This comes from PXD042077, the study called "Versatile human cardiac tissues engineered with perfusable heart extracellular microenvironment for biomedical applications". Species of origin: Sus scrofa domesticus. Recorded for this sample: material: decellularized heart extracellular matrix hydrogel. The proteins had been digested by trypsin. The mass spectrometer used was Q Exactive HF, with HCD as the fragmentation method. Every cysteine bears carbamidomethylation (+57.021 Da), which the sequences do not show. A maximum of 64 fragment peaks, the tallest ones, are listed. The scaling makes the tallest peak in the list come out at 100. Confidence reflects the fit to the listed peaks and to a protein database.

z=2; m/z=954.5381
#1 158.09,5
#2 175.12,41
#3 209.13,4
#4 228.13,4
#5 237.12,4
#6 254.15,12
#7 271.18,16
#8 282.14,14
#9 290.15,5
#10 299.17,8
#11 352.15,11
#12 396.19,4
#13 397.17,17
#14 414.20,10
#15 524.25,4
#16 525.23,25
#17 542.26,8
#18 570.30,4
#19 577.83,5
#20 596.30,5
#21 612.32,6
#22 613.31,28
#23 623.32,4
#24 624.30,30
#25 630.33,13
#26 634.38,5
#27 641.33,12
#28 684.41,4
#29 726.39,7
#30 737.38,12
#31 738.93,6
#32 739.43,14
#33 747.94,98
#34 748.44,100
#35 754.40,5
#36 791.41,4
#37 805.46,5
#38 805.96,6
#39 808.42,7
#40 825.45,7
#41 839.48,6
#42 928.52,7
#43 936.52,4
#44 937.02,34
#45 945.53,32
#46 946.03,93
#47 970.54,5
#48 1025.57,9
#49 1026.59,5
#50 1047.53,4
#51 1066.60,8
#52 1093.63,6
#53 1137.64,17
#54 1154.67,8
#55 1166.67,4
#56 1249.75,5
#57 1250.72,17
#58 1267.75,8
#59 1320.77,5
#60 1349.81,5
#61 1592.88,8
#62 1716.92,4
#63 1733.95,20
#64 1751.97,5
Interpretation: not identified
Precursor neutral mass: 1907.062 Da